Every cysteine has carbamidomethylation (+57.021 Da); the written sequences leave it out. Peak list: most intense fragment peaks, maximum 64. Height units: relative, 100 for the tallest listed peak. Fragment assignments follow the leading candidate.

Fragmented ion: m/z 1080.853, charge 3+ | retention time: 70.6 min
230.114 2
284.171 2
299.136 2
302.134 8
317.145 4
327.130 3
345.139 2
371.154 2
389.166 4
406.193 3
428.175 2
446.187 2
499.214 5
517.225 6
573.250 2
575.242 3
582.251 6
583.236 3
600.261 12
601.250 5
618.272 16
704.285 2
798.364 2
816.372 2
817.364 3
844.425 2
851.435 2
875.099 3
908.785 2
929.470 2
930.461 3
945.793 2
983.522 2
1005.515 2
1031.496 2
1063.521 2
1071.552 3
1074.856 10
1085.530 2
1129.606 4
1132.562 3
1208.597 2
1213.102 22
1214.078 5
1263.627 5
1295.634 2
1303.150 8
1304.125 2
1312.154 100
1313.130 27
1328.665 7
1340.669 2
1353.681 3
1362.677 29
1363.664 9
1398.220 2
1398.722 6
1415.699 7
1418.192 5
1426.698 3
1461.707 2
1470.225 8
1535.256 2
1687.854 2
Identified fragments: y2 +HK = 284.171, y4 +CM = 575.242, y5 +E = 704.285, y6 +L = 817.364, y7 +L = 930.461, y8 +T = 1031.496, y9 +T = 1132.562, y11 +PV = 1328.665, y12 +S = 1415.699, y15 +SGK = 1687.854, y15++ = 844.425, y19++ = 1085.530, y22++ +PSA = 1213.102, y23++ +T = 1263.627, y24++ +P = 1312.154, y25++ +T = 1362.677, y26++ +Q = 1426.698, y27++ +S = 1470.225, b3 +TAE = 302.134, b4 +S = 389.166, b5 +Q = 517.225, b6 +T = 618.272, b8 +PT = 816.372, y24-H2O++ = 1303.150, y25-H2O++ = 1353.681, y26-NH3++ = 1418.192, y27-NH3++ = 1461.707, b4-H2O = 371.154, b5-H2O = 499.214, b6-H2O = 600.261, b6-NH3 = 601.250, b8-H2O = 798.364, parent-H2O+++ = 1074.856, int QT = 230.114, int SQT-H2O = 299.136, int SQT = 317.145, int ESQ-H2O = 327.130, int ESQ = 345.139, int ESQT = 446.187
Interpretation: TAESQTPTPSATSFFSGKSPVTTLLECMHK - 99%
Formula: C140H222N36O48S2; Cleavages seen: 17 of 29; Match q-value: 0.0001; Protein match: Double-stranded RNA-specific adenosine deaminase (ADAR, P55265); Location: 596-625; Organism: Homo sapiens; Measured neutral mass: 3239.537 Da; Residues the ladder does not order: T1-E3, P9-A11, T12-F15, S16-K18, P20-V21, C27-M28, H29-K30

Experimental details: Taxon: Homo sapiens. Recorded for this sample: strain: HEK-293T; material: cells. Digestion: trypsin. Instrument and fragmentation method: Q Exactive, HCD.